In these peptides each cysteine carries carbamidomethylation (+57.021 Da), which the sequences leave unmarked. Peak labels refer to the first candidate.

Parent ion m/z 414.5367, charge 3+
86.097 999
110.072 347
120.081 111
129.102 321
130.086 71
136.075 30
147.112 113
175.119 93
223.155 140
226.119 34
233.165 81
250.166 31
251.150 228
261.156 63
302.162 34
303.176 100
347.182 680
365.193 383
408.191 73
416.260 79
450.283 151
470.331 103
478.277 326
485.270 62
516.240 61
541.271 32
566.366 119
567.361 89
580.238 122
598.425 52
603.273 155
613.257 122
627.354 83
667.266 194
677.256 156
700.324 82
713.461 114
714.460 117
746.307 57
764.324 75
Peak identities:
  147.11 y1 +K
  261.16 y2 +N
  408.19 y3 +M(ox)
  580.24 y5 +GD
  667.27 y6 +S
  764.32 y7 +P
  251.15 b2 +HI
  365.19 b3 +N
  478.28 b4 +I
  129.10 y1-H2O
  130.09 y1-NH3
  516.24 y5-CH4SO
  603.27 y6-CH4SO
  700.32 y7-CH4SO
  746.31 y7-H2O
  347.18 b3-H2O
  223.16 a2
  450.28 a4
  86.10 imm(L/I)
  110.07 imm(H)
Candidate peptides:
#1 HINIPSGDM(ox)NK, probability 99%
Molecular formula: C51H84N16O18S
Mass error: +1.0 ppm
Share of listed intensity explained: 74%
Bonds covered: 8 of 10
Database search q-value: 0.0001
From protein: Merozoite surface protein 9, putative (PBANKA_1443300, A0A509B0Y3)
Location: 176-186
Neutral mass: 1240.588 Da

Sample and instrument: enzyme=trypsin. Which instrument? Q Exactive Plus.